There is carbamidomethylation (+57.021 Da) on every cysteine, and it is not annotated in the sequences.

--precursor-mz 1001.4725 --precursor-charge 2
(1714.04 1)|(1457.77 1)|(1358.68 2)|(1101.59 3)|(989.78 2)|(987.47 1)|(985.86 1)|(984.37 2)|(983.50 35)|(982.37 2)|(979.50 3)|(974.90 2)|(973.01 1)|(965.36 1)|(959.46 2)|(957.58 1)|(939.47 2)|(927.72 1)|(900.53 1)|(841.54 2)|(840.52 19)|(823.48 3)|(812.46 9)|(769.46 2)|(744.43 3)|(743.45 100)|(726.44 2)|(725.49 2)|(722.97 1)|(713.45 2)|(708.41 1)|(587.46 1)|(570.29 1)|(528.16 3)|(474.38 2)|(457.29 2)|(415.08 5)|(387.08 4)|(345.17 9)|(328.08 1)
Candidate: unassigned

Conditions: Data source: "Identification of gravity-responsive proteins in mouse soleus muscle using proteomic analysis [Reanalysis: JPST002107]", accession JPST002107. Sample: Mus musculus. Proteomic study of mouse soleus muscle under altered gravity (spaceflight, hypergravity and hindlimb unloading) to find gravity-responsive proteins linked to muscle and bone loss. Muscles from male C57BL/6J mice were analysed against matched controls, and soluble and insoluble protein fractions appear to have been measured separately. Digestion enzyme: trypsin. How were the spectra acquired? On LTQ Orbitrap Elite, using CID. Fragments were measured at unit resolution, so match them within 0.5 m/z.